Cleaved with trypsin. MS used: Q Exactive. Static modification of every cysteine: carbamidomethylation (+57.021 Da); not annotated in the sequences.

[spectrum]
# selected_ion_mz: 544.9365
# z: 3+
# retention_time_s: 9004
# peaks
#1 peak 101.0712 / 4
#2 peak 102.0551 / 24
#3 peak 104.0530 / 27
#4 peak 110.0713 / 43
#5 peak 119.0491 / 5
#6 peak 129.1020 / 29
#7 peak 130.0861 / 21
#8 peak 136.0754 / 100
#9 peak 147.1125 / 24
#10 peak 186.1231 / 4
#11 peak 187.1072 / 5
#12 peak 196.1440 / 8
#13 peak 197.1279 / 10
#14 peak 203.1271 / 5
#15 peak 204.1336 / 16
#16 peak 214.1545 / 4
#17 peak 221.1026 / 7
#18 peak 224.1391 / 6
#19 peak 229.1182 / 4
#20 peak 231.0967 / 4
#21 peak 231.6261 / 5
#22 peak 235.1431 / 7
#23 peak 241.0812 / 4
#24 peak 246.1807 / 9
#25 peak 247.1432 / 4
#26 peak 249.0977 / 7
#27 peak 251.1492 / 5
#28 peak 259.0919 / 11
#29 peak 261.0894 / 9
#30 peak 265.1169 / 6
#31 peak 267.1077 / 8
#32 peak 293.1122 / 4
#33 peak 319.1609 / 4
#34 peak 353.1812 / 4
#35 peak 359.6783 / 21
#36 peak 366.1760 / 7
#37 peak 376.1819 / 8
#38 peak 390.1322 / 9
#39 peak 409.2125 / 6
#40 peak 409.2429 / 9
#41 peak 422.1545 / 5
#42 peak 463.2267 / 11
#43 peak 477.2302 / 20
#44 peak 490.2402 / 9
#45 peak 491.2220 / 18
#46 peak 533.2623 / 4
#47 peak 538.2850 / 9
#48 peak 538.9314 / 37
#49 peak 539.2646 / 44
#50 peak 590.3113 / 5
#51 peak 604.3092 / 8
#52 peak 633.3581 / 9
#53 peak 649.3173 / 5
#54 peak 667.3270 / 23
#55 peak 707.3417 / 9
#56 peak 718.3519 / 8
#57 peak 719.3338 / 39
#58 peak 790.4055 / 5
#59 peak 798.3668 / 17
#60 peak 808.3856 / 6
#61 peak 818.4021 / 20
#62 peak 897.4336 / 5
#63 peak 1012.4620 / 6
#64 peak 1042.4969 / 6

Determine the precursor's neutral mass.
1631.788 Da; that is (m/z − 1.00728) times 3.

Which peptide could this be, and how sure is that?
- QLEHLDVMEEYVK, probability 99%

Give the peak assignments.
147.1125: y(1)+; 246.1807: y(2)+; 409.2429: y(3)+; 538.2850: y(4)+; 667.3270: y(5)+; 798.3668: y(6)+; 897.4336: y(7)+; 1012.4620: y(8)+; 129.1020: y(1)-H2O+; 130.0861: y(1)-NH3+; 649.3173: y(5)-H2O+; 224.1391: b(2)-H2O+; 353.1812: b(3)-H2O+; 490.2402: b(4)-H2O+; 491.2220: b(4)-NH3+; 604.3092: b(5)-NH3+; 718.3519: b(6)-H2O+; 719.3338: b(6)-NH3+; 359.6783: b(6)-H2O++; 818.4021: b(7)-NH3+; 409.2125: b(7)-H2O++; 101.0712: a(1)+; 214.1545: a(2)+; 538.9314: prec-H2O+++; 229.1182: internal LD; 231.0967: internal EE-CO; 241.0812: internal EE-H2O; 249.0977: internal EH-H2O; 251.1492: internal HL; 259.0919: internal EE; 261.0894: internal ME; 265.1169: internal EY-CO; 267.1077: internal EH; 293.1122: internal EY; 366.1760: internal HLD; 390.1322: internal MEE; 422.1545: internal EEY; 102.0551: imm. E; 104.0530: imm. M; 110.0713: imm. H; 136.0754: imm. Y; 539.2646: prec-H2O+++ isotope

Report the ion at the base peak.
m/z 136.0754 is assigned as imm. Y, that is, the immonium ion of tyrosine.